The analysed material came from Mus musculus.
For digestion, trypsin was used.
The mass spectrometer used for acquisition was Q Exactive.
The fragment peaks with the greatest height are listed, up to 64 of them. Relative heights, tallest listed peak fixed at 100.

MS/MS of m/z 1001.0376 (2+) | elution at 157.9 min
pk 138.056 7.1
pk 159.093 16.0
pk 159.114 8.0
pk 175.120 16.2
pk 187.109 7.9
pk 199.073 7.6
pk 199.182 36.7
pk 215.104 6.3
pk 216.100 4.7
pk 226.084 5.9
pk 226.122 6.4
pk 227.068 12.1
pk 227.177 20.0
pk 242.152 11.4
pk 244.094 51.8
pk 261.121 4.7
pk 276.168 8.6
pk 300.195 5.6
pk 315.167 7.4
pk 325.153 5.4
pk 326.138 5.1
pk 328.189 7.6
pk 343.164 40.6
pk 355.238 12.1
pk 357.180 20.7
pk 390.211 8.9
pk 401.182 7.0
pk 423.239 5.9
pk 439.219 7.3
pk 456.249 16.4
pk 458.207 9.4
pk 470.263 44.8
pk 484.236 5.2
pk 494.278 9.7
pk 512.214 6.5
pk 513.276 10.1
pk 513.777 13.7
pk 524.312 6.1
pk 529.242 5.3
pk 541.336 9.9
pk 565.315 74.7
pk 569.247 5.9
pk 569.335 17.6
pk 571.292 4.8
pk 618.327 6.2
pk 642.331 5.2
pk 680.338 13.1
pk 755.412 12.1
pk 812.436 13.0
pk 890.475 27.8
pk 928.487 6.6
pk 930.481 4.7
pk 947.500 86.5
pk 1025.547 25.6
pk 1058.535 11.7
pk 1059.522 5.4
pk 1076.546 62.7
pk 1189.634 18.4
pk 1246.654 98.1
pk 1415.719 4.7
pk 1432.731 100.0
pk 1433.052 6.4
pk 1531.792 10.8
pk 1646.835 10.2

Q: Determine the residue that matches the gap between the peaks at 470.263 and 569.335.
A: The gap is 99.072, which matches valine (V), residue mass 99.068.

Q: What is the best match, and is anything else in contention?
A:
#1 LIQDVWGIEGPIDAAFTR (very high)

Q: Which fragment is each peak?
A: 159.093 imm. W, 175.120 y1+, 187.109 int. DV-CO, 199.182 a2+, 215.104 int. DV, 216.100 int. QD-CO, 227.177 b2+, 242.152 int. IQ, 244.094 int. QD, 276.168 y2+, 343.164 int. QDV, 355.238 b3+, 357.180 int. IQD, 401.182 int. DVW, 423.239 y3+, 456.249 int. IQDV, 458.207 int. DVWG, 470.263 b4+, 494.278 y4+, 529.242 int. QDVW, 541.336 a5+, 565.315 y5+, 569.335 b5+, 680.338 y6+, 755.412 b6+, 812.436 b7+, 890.475 y8+, 930.481 y9-NH3+, 947.500 y9+, 1058.535 y10-H2O+, 1059.522 y10-NH3+, 1076.546 y10+, 1189.634 y11+, 1246.654 y12+, 1415.719 y13-NH3+, 1432.731 y13+, 1531.792 y14+, 1646.835 y15+

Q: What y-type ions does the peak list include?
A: y1, y2, y3, y4, y5, y6, y8, y9, y10, y11, y12, y13, y14 and y15.

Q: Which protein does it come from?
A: Vitronectin (Vtn, P29788), residues 194 to 211.

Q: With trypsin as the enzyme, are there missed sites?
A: Missed sites: 0.